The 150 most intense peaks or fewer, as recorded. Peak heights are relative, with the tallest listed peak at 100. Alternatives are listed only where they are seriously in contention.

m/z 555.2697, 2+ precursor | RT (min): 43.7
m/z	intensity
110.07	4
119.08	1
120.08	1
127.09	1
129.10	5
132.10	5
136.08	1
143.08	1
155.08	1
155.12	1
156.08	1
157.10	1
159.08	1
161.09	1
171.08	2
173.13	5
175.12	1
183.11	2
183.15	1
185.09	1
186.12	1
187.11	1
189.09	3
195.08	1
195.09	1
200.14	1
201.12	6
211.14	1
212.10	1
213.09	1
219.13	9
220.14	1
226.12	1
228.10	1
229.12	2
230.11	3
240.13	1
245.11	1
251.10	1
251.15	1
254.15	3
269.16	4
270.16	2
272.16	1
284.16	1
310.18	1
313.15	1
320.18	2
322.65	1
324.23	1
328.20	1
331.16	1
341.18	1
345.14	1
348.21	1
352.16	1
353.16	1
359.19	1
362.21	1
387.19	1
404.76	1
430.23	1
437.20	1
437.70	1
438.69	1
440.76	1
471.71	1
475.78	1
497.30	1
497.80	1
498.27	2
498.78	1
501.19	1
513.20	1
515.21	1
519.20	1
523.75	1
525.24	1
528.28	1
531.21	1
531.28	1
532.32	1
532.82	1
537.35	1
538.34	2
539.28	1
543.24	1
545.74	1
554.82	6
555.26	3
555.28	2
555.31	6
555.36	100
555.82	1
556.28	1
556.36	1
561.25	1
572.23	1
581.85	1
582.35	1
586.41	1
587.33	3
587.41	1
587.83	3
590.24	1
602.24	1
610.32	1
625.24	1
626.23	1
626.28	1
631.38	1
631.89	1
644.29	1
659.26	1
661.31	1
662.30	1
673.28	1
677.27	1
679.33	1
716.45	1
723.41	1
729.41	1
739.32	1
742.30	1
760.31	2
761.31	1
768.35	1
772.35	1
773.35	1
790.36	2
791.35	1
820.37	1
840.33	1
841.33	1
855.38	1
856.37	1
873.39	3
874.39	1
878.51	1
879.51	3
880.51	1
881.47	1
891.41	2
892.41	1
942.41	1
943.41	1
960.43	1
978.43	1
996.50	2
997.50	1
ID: LSASSDTQTSL
Match probability: 0.99
Modified residues: none
Molecular formula: C44H76N12O21
Monoisotopic mass: 1108.5248 Da
Explained intensity: 19%
Cleavages seen: 8 of 10
Protein match: Hydroxymethylglutaryl-CoA synthase, mitochondrial (HMGCS2, P54868)
Organism: Homo sapiens
Order not shown by the fragments: L1-S2, S5-D6
Interpreted peaks:
- 219.13: y2
- 201.12: b2
- 173.13: a2
- 132.10: y1
- 254.15: b3-H2O
- 873.39: b9-H2O
- 183.11: b2-H2O
- 320.18: y3
- 790.36: b8
- 891.41: b9
- 561.25: b6
- 644.29: b7-H2O
- 772.35: b8-H2O
- 874.39: b9-H2O isotope
- 331.16: TQT internal
- 341.18: b4-H2O
- 430.23: y4-H2O
- 662.30: b7
- 960.43: b10-H2O
- 892.41: b9 isotope
- 978.43: b10
- 313.15: TQT-H2O internal
- 220.14: y2 isotope
- 359.19: b4
- 531.28: y5-H2O
- 791.35: b8 isotope
- 543.24: b6-H2O
- 820.37: y8-H2O
- 272.16: b3
- 773.35: b8-H2O isotope
- 345.14: DTQ internal

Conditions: The sample is from Homo sapiens. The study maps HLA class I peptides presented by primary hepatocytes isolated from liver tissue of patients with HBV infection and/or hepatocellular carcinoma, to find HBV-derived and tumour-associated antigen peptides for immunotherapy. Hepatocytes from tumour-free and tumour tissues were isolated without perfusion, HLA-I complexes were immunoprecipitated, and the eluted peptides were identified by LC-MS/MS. Peptides analyzed as is, no protease digest. Instrument: Orbitrap Fusion Lumos; fragmentation: HCD.